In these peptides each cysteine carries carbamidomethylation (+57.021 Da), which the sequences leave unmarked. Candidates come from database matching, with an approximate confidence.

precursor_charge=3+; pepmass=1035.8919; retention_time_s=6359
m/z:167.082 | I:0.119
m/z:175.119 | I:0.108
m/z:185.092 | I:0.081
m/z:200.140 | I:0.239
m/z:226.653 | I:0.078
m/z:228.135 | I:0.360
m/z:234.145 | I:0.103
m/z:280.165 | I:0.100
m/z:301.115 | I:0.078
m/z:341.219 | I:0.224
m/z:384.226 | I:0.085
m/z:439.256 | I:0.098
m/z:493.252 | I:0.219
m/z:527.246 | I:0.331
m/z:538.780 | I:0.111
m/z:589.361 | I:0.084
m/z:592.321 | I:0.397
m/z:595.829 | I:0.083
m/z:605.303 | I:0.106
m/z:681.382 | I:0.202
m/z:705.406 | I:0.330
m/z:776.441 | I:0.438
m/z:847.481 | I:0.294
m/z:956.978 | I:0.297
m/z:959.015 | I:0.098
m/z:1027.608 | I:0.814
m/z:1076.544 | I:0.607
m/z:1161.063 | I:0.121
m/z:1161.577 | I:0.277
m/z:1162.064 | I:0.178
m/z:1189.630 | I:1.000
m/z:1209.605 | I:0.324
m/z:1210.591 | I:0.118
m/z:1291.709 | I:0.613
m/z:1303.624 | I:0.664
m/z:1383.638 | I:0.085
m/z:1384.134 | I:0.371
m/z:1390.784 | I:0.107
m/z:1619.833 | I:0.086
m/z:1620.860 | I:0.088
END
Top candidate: HGAQVVLAANDLPSINDVTYPELVEIISK [0.99]
Modifications: none
Calculated mass: 3104.6394 Da
Share of listed intensity explained: 71%
Backbone bonds with an ion: 15 of 28
Protein match: Damage-control phosphatase ARMT1-like metal-binding domain-containing protein (A0A3Q7IIH8)
Residues: 197-225
Organism: Solanum lycopersicum
Observed mass: 3104.654 Da
Order not fixed by the main ion series: H1-V5, N10-D11, P13-I15, N16-D17, P21-L23, E25-I27, S28-K29
Peak labels: b12 (1189.630), y9 (1027.608), y11 (1291.709), b11 (1076.544), b8 (776.441), b6 (592.321), int QV (228.135), int PSIND (527.246), b7 (705.406), b23²⁺ (1209.605), b9 (847.481), int QV-CO (200.140), b5 (493.252), int PELVEI (681.382), int PS-H2O (167.082), b11²⁺ (538.780), y12 (1390.784), y2 (234.145), y17²⁺ (959.015), int PELV (439.256), y14 (1619.833), y5 (589.361), y10²⁺ (595.829), int PS (185.092), int AND (301.115)

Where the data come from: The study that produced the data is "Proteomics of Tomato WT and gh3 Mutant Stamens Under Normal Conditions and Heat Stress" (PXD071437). The sample under study is from Solanum lycopersicum. Protease for the digest: trypsin. The peptides were measured on Q Exactive.